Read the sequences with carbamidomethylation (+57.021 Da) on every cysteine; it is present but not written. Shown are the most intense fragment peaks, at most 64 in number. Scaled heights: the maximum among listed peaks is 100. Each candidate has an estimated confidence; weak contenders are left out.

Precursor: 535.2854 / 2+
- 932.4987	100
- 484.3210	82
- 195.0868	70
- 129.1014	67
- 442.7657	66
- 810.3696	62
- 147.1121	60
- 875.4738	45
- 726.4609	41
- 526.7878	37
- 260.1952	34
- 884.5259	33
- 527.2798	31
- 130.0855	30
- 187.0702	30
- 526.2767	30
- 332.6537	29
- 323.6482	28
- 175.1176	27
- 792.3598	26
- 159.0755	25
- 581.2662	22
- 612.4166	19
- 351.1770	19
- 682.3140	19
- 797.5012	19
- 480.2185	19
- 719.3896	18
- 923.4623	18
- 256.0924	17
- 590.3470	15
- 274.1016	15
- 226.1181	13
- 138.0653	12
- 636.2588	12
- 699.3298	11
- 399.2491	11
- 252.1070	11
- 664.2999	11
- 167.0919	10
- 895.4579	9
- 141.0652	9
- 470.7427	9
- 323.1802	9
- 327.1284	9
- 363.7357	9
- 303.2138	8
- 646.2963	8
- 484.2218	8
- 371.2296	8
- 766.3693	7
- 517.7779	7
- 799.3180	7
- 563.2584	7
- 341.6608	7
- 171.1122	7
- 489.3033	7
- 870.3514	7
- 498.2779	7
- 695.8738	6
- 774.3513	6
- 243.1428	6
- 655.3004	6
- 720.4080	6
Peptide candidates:
* HGGVETTQIK - very high
Mods: none
Calculated monoisotopic mass: 1068.5564 Da
Share of listed intensity explained: 54%
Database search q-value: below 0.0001
Residues the ladder does not order: none
What each peak is: {"129.1014": "y1-H2O", "130.0855": "y1-NH3", "147.1121": "y1", "167.0919": "a2", "195.0868": "b2", "252.1070": "b3", "260.1952": "y2", "323.1802": "a4", "332.6537": "b7-H2O++", "341.6608": "b7++", "351.1770": "b4", "371.2296": "y3-NH3", "480.2185": "b5", "489.3033": "y4", "526.2767": "p-H2O++", "563.2584": "b6-H2O", "581.2662": "b6", "590.3470": "y5", "664.2999": "b7-H2O", "682.3140": "b7", "719.3896": "y6", "792.3598": "b8-H2O", "810.3696": "b8", "875.4738": "y8", "895.4579": "a9", "923.4623": "b9", "932.4987": "y9"}

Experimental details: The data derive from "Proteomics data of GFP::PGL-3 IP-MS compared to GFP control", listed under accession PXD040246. The sample analysed here came from Caenorhabditis elegans. Sample conditions: material: embryos; treatment: heat stress (26 °C); extract: GFP-Trap immunoprecipitation. The protein sample was treated with trypsin for digestion. Fragmentation was carried out by HCD, with Orbitrap Exploris 480 as the instrument.